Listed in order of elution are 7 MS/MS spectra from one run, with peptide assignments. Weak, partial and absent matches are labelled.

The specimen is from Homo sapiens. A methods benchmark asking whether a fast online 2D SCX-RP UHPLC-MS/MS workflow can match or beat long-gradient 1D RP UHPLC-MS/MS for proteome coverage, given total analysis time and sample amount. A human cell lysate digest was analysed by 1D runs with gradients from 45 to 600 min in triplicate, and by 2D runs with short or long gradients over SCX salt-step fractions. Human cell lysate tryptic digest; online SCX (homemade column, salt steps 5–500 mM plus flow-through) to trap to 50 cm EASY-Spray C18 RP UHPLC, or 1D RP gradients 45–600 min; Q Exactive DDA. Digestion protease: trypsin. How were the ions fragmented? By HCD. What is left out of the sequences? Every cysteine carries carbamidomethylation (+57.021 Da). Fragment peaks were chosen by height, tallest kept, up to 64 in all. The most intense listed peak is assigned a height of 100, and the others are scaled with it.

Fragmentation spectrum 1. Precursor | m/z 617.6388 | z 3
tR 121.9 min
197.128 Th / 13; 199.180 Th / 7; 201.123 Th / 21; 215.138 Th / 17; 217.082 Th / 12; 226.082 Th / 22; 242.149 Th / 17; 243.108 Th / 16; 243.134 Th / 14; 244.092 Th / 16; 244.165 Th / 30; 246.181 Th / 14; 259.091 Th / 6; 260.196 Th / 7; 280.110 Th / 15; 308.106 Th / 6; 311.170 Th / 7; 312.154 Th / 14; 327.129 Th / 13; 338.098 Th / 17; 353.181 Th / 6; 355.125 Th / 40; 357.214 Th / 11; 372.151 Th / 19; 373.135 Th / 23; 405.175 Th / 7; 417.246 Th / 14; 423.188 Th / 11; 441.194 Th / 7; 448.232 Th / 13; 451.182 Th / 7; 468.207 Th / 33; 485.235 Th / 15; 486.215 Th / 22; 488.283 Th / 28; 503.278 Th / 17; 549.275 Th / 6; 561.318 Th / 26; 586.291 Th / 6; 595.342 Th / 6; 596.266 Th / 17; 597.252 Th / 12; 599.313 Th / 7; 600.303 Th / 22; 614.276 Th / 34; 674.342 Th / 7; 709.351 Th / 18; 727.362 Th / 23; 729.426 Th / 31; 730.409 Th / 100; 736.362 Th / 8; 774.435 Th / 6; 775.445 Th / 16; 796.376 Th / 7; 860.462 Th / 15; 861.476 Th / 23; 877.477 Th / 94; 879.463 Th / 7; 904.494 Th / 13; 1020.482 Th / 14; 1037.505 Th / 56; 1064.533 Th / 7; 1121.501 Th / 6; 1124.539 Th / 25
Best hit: ENQ[+0.9840]LQLSCFINQEVK, probability 0.90; else EN[+0.9840]QLQLSCFINQEVK, probability 0.05
Assigned peaks, taking the likeliest candidate: 201.12 [LS internal]; 215.14 [Q[+0.9840]L-CO internal]; 226.08 [b2-H2O+]; 242.15 [LQ internal]; 243.11 [NQ internal]; 243.13 [Q[+0.9840]L internal]; 244.09 [b2+]; 246.18 [y2+]; 280.11 [CF-CO internal]; 308.11 [CF internal]; 355.13 [b3-H2O+]; 357.21 [y3-H2O+]; 372.15 [NQE internal]; 373.14 [b3+]; 468.21 [b4-H2O+]; 485.24 [NQ[+0.9840]LQ internal]; 486.22 [b4+]; 503.28 [y4+]; 596.27 [b5-H2O+]; 597.25 [b5-NH3+]; 599.31 [y5-H2O+]; 600.30 [y5-NH3+]; 614.28 [b5+]; 674.34 [y11-H2O++]; 709.35 [b6-H2O+]; 727.36 [b6+]; 730.41 [y6+]; 796.38 [b7-H2O+]; 877.48 [y7+]; 1020.48 [y8-NH3+]; 1037.51 [y8+]; 1121.50 [b9+]; 1124.54 [y9+]

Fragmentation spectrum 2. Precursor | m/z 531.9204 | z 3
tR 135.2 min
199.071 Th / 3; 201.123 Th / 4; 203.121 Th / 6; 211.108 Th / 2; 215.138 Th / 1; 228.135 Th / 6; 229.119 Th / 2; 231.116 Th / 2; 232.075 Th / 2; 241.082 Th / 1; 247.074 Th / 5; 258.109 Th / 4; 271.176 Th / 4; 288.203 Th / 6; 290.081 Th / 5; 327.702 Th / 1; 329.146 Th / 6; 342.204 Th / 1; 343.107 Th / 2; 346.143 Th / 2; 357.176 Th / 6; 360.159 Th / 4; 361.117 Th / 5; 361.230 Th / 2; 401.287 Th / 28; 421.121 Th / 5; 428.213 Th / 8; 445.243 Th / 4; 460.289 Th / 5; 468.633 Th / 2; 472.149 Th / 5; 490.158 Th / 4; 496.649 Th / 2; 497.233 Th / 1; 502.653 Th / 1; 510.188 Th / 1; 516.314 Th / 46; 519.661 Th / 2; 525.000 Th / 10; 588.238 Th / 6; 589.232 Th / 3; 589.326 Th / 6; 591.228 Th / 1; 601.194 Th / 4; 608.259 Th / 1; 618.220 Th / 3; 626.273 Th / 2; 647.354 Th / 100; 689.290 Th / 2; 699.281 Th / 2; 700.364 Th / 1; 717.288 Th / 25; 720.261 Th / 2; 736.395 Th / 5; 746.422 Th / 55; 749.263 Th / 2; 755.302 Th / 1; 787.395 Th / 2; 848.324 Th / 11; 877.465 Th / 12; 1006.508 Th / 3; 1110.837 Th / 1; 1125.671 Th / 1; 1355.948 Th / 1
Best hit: VQQ[+0.9840]ACEMVMDILR, probability 0.80; else VQ[+0.9840]QACEMVMDILR, probability 0.20
Assigned peaks, taking the likeliest candidate: 201.12 [DI-CO internal]; 203.12 [MV-CO internal]; 211.11 [b2-NH3+]; 228.14 [b2+]; 229.12 [DI internal]; 231.12 [MV internal]; 232.08 [AC internal]; 247.07 [MD internal]; 258.11 [QQ[+0.9840] internal]; 271.18 [y2-NH3+]; 288.20 [y2+]; 290.08 [CE internal]; 329.15 [QQ[+0.9840]A internal]; 342.20 [DIL internal]; 346.14 [VMD internal]; 357.18 [b3+]; 360.16 [EMV internal]; 361.12 [Q[+0.9840]AC internal]; 401.29 [y3+]; 421.12 [CEM internal]; 428.21 [b4+]; 490.16 [Q[+0.9840]ACE internal]; 516.31 [y4+]; 647.35 [y5+]; 689.29 [a6+]; 699.28 [b6-H2O+]; 717.29 [b6+]; 746.42 [y6+]; 848.32 [b7+]; 877.47 [y7+]; 1006.51 [y8+]

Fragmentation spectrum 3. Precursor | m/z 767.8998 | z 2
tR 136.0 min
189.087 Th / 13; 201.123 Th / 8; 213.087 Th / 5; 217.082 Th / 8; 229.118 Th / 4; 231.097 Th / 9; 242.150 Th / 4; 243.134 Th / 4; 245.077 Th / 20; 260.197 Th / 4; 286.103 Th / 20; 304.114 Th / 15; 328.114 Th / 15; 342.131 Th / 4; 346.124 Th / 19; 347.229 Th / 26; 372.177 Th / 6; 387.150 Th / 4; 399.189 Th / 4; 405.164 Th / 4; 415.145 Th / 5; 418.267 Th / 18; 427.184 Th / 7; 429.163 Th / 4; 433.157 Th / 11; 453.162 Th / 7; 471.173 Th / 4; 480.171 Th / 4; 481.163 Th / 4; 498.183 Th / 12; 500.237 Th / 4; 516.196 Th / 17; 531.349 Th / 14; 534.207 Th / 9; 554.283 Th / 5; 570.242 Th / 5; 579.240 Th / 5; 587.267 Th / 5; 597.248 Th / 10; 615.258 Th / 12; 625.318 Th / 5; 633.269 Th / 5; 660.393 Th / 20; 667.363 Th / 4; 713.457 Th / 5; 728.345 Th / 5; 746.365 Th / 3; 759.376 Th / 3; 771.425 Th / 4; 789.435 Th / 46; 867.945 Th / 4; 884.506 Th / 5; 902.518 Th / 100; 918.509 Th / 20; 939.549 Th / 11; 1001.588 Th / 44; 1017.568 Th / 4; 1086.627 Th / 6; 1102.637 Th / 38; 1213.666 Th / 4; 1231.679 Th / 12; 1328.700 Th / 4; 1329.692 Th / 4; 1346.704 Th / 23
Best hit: STDQ[+0.9840]TVLEELASIK, probability 0.99
Assigned peaks: 189.09 [b2+]; 201.12 [TV internal]; 213.09 [Q[+0.9840]T-H2O internal]; 217.08 [TD internal]; 231.10 [Q[+0.9840]T internal]; 243.13 [LE internal]; 245.08 [DQ[+0.9840] internal]; 260.20 [y2+]; 286.10 [b3-H2O+]; 304.11 [b3+]; 328.11 [TDQ[+0.9840]-H2O internal]; 346.12 [TDQ[+0.9840] internal]; 347.23 [y3+]; 372.18 [LEE internal]; 405.16 [a4+]; 415.15 [b4-H2O+]; 418.27 [y4+]; 433.16 [b4+]; 516.20 [b5-H2O+]; 531.35 [y5+]; 534.21 [b5+]; 615.26 [b6-H2O+]; 633.27 [b6+]; 660.39 [y6+]; 728.35 [b7-H2O+]; 759.38 [precursor-NH3++]; 771.43 [y7-H2O+]; 789.44 [y7+]; 884.51 [y8-H2O+]; 902.52 [y8+]; 1001.59 [y9+]; 1102.64 [y10+]; 1213.67 [y11-H2O+]; 1231.68 [y11+]; 1328.70 [y12-H2O+]; 1346.70 [y12+]

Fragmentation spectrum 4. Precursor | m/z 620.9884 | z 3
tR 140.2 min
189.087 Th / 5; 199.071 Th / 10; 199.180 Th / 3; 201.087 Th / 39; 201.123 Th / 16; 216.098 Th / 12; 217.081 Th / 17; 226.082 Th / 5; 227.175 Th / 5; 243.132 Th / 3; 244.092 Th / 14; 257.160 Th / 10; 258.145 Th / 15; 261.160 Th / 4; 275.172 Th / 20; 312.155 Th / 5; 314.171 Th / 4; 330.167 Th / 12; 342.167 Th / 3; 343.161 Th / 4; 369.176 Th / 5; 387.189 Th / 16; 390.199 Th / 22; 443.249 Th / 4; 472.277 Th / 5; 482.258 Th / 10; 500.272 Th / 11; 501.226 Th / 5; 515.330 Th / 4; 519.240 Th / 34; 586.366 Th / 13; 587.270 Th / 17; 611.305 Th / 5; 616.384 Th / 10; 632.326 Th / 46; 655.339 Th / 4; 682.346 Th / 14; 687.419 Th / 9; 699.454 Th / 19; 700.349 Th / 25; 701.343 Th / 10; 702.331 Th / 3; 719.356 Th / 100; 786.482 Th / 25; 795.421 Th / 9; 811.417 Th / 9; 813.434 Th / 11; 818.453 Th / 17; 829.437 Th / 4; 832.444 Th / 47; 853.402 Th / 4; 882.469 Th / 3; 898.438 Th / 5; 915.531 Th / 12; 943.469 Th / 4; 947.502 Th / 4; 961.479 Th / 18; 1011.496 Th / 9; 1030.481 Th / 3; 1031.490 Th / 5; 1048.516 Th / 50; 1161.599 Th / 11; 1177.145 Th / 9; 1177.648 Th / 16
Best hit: AELGTDLLSQ[+0.9840]LSLEDQK, probability 0.99
Assigned peaks: 189.09 [TD-CO internal]; 199.07 [TD-H2O internal]; 199.18 [LL-CO internal]; 201.09 [b2+]; 201.12 [LS internal]; 216.10 [DQ-CO internal]; 217.08 [TD internal]; 227.18 [LL internal]; 243.13 [EL internal]; 244.09 [DQ internal]; 257.16 [y2-H2O+]; 258.15 [y2-NH3+]; 275.17 [y2+]; 312.16 [TDL-H2O internal]; 314.17 [b3+]; 330.17 [TDL internal]; 387.19 [LGTD internal]; 390.20 [y3+]; 443.25 [TDLL internal]; 501.23 [y4-H2O+]; 519.24 [y4+]; 587.27 [b6+]; 632.33 [y5+]; 682.35 [b7-H2O+]; 700.35 [b7+]; 701.34 [y6-H2O+]; 702.33 [y6-NH3+]; 719.36 [y6+]; 795.42 [b8-H2O+]; 813.43 [b8+]; 832.44 [y7+]; 943.47 [y8-H2O+]; 961.48 [y8+]; 1011.50 [b10-H2O+]; 1031.49 [y9-NH3+]; 1048.52 [y9+]; 1161.60 [y10+]

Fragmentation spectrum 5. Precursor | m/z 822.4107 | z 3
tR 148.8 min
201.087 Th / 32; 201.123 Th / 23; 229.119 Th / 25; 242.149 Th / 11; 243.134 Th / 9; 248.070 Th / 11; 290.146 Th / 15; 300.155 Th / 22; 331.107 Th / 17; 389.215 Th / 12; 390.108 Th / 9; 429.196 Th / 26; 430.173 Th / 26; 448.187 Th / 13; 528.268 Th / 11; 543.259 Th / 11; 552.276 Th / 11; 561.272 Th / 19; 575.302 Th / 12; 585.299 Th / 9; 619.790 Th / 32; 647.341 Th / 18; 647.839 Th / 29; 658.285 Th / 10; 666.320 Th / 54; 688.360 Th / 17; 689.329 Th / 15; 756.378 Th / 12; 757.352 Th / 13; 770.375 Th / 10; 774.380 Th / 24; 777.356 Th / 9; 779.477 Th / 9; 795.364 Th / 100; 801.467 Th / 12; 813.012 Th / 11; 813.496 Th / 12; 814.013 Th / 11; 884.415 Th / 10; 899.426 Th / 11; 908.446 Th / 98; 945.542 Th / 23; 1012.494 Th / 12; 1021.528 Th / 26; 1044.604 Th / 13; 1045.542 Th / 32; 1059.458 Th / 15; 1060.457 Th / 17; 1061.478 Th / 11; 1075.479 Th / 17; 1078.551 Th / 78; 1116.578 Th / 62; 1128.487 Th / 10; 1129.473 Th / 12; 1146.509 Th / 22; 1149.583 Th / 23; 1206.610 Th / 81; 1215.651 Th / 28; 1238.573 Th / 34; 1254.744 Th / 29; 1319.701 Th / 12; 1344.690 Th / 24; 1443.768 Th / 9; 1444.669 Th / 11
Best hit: SCTVLNVEGDALGAGLLQ[+0.9840]NYVDR, probability 0.99
Assigned peaks: 201.12 [TV internal]; 229.12 [VE internal]; 242.15 [ALG internal]; 243.13 [LQ[+0.9840] internal]; 248.07 [b2+]; 290.15 [y2+]; 300.16 [DAL internal]; 331.11 [b3-H2O+]; 389.22 [y3+]; 430.17 [b4-H2O+]; 448.19 [b4+]; 543.26 [b5-H2O+]; 552.28 [y4+]; 561.27 [b5+]; 575.30 [y10++]; 658.29 [b6-NH3+]; 666.32 [y5+]; 756.38 [b7-H2O+]; 757.35 [b7-NH3+]; 774.38 [b7+]; 777.36 [y6-H2O+]; 795.36 [y6+]; 908.45 [y7+]; 1021.53 [y8+]; 1075.48 [b10+]; 1078.55 [y9+]; 1128.49 [b11-H2O+]; 1129.47 [b11-NH3+]; 1146.51 [b11+]; 1149.58 [y10+]; 1206.61 [y11+]; 1319.70 [y12+]; 1444.67 [b15+]

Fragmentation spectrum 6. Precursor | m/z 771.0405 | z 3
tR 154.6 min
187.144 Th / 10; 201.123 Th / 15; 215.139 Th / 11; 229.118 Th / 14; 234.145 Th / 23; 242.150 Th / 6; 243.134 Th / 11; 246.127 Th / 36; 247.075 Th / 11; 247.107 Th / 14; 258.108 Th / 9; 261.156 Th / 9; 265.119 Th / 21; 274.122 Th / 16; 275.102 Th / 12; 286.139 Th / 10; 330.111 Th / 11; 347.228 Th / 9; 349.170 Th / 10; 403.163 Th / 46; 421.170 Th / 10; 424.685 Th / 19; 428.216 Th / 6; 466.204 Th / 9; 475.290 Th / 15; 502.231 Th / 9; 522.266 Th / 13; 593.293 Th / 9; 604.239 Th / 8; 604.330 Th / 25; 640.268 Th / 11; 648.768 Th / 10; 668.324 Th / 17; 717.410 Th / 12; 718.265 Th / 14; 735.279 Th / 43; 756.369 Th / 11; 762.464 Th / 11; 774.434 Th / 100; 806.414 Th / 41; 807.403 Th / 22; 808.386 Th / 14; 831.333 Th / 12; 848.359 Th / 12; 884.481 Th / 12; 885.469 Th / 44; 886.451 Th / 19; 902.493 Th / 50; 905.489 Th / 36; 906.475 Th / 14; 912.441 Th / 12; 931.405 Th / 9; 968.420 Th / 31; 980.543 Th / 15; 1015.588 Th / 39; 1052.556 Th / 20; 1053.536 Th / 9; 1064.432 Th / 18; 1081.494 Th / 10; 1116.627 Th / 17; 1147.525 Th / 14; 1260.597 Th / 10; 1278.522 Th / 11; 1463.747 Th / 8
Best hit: CIESNMLTDMTLQGIEQISK, probability 0.99
Assigned peaks: 187.14 [LT-CO internal]; 201.12 [IS internal]; 215.14 [LT internal]; 234.15 [y2+]; 242.15 [LQ internal]; 243.13 [IE internal]; 246.13 [a2+]; 247.08 [DM internal]; 258.11 [EQ internal]; 274.12 [b2+]; 347.23 [y3+]; 403.16 [b3+]; 428.22 [QGIE internal]; 475.29 [y4+]; 604.24 [b5+]; 604.33 [y5+]; 717.41 [y6+]; 735.28 [b6+]; 774.43 [y7+]; 831.33 [b7-NH3+]; 848.36 [b7+]; 884.48 [y8-H2O+]; 885.47 [y8-NH3+]; 902.49 [y8+]; 931.41 [b8-H2O+]; 1015.59 [y9+]; 1064.43 [b9+]; 1116.63 [y10+]; 1278.52 [b11-H2O+]; 1463.75 [y13+]

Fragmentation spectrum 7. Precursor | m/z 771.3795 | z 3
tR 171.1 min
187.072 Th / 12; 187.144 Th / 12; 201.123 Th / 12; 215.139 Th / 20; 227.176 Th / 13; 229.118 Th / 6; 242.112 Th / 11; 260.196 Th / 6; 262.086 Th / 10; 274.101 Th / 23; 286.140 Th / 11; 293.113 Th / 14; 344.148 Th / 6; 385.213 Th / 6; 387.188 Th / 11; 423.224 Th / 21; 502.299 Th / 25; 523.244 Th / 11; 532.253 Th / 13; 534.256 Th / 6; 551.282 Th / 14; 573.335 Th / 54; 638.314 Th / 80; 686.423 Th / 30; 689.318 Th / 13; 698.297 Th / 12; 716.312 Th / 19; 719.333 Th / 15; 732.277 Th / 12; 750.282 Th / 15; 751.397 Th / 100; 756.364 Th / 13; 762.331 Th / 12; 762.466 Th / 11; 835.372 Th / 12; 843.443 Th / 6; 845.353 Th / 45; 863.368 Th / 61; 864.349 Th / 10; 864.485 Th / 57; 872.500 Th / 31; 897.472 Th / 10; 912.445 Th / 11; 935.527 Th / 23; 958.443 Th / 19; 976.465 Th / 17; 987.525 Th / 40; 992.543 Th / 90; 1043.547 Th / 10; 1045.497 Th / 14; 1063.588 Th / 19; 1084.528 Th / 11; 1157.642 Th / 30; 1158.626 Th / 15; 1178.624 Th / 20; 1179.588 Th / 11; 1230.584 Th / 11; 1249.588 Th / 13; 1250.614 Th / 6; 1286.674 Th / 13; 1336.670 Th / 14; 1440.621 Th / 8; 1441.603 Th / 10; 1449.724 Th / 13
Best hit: LTADDEAFLSAN[+0.9840]AGAILSQFEK, probability 0.99
Assigned peaks: 187.07 [AD internal]; 187.14 [a2+]; 201.12 [LS internal]; 215.14 [b2+]; 227.18 [IL internal]; 274.10 [SAN[+0.9840] internal]; 387.19 [LSAN[+0.9840] internal]; 423.22 [y3+]; 534.26 [y4-NH3+]; 551.28 [y4+]; 638.31 [y5+]; 698.30 [b7-H2O+]; 716.31 [b7+]; 751.40 [y6+]; 863.37 [b8+]; 864.49 [y7+]; 935.53 [y8+]; 958.44 [b9-H2O+]; 976.47 [b9+]; 992.54 [y9+]; 1045.50 [b10-H2O+]; 1063.59 [y10+]; 1336.67 [y13+]